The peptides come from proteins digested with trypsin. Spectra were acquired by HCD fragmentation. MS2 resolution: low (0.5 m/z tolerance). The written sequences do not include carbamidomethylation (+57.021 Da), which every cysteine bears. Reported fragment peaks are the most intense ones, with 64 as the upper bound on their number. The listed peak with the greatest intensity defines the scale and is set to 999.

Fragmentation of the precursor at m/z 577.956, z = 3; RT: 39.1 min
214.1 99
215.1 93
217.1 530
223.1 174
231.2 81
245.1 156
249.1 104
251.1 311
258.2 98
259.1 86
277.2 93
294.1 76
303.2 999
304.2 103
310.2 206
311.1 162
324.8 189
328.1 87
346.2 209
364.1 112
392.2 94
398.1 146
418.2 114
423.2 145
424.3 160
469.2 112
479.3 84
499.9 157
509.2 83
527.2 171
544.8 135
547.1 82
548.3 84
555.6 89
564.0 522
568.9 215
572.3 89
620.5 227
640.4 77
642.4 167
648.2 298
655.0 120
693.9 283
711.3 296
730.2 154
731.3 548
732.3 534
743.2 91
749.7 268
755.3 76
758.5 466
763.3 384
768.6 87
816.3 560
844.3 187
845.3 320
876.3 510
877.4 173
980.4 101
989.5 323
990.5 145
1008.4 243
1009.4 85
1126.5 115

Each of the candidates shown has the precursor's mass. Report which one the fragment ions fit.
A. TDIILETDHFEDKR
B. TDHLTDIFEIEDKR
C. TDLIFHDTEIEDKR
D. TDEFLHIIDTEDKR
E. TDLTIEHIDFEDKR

D - TDEFLHIIDTEDKR.

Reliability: very strong
Peak labels: 217.1 [b2] | 303.2 [y2] | 328.1 [b3-H2O] | 346.2 [b3] | 418.2 [y3] | 547.1 [y4] | 564.0 [y9 2+] | 572.3 [p-H2O 3+] | 620.5 [y10 2+] | 648.2 [y5] | 693.9 [y11 2+] | 743.2 [b6] | 758.5 [y12 2+] | 763.3 [y6] | 816.3 [y13 2+] | 876.3 [y7] | 877.4 [y7 M+1] | 989.5 [y8] | 990.5 [y8 M+1] | 1126.5 [y9]